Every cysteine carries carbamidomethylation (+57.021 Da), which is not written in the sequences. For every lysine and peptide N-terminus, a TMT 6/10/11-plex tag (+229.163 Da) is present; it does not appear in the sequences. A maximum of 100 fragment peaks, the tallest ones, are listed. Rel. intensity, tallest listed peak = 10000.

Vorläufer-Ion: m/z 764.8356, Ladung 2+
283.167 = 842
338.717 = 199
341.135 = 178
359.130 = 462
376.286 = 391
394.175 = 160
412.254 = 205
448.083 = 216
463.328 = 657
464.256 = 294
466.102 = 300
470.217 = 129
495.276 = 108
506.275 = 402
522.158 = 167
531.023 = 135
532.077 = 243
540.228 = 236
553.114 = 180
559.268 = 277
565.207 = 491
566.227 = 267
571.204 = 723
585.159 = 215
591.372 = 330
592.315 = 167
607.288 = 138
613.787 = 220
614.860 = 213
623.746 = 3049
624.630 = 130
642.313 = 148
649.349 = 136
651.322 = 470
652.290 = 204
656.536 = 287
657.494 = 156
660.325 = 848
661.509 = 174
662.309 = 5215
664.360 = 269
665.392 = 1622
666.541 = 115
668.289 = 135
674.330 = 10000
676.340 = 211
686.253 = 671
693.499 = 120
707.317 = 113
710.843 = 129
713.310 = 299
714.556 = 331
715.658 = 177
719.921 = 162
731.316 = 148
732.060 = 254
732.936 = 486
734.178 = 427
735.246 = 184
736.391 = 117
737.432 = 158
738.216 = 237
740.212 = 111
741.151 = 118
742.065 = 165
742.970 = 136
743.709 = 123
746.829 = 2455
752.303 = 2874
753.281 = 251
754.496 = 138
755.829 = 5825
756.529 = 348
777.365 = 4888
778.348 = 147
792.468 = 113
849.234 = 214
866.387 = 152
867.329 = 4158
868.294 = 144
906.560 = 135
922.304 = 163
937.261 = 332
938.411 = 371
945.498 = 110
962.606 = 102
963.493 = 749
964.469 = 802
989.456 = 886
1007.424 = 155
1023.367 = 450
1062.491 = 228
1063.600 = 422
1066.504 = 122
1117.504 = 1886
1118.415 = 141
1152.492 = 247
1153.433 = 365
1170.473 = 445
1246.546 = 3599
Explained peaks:
* 540.228 = y4
* 752.303 = y6 +PD
* 867.329 = y7 +D
* 1170.473 = y10 +M[+15.9949]GV
* 777.365 = b5
* 989.456 = b7 +PD
* 1117.504 = b8 +Q
* 1246.546 = b9 +E
* 394.175 = y3-H2O
* 1152.492 = y10-H2O
* 1153.433 = y10-NH3
* 755.829 = parent-H2O++
Candidates, best first:
#1 EM[+15.9949]GVDPDQETY (prob. 0.99)
PTMs: oxidation on M2; Formula: C61[13C]4H98N13[15N]O26S; Calculated monoisotopic mass: 1527.6602 Da; Precursor mass error: -2.3 ppm; Intensity explained: 37%; Protein: Leucine-rich PPR motif-containing protein, mitochondrial (Lrpprc, Q5SGE0); Location: 466-476; Measured neutral mass: 1527.657 Da; Stretches of unproven order: M2-V4, P6-D7, T10-Y11

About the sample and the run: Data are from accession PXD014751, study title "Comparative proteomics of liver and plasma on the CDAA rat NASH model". Sampled organism(s): Rattus norvegicus. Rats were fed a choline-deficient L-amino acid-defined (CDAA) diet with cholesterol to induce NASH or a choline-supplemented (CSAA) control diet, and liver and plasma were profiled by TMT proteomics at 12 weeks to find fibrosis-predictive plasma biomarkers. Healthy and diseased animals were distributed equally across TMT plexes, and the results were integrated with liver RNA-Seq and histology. Sample conditions: strain: Han Wistar (RjHan:WI); time: 12 weeks on diet; diet: CDAA and CSAA animals mixed in one TMT plex. The peptides come from proteins digested with trypsin. Acquisition details: instrument Orbitrap Fusion Lumos, fragmentation CID.